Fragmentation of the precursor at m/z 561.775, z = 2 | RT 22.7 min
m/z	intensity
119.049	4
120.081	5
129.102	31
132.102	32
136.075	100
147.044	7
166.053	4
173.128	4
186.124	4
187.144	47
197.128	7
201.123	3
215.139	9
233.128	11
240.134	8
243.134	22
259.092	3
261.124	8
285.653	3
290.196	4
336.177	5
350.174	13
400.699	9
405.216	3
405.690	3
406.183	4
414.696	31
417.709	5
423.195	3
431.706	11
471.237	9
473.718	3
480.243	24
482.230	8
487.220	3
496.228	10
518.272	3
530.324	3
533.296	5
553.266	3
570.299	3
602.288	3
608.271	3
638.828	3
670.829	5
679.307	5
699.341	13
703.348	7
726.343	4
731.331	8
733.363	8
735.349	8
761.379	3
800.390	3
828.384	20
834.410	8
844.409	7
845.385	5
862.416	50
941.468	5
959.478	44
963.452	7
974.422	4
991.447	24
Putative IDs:
#1 YPTRTNEEL	very high
Calculated mass: 1121.5353 Da
Share of listed intensity explained: 50%
Bonds covered: 7 of 8
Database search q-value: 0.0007
Taxon: Homo sapiens
Measured neutral mass: 1121.535 Da
Residues whose order the peaks leave open: T5-N6
Fragment ions:
132.102 y1
761.379 y6
959.478 y8
480.243 y8++
261.124 b2
518.272 b4
733.363 b6
431.706 b7++
991.447 b8
496.228 b8++
243.134 y2-H2O
941.468 y8-H2O
471.237 y8-H2O++
602.288 b5-NH3
845.385 b7-NH3
423.195 b7-NH3++
974.422 b8-NH3
487.220 b8-H2O++
233.128 a2
963.452 a8
553.266 precursor-NH3++
259.092 int. EE
570.299 int. PTRTN
699.341 int. PTRTNE
136.075 imm Y

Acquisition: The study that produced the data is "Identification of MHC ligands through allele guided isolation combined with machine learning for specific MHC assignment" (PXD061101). The sample was taken from Homo sapiens. Recorded for this sample: strain: LP-1; material: cell line MHC class I immunopeptides; extract: 35% acetonitrile C18 elution. Prep note: protease digestion skipped. Which instrument and fragmentation? Q Exactive and HCD.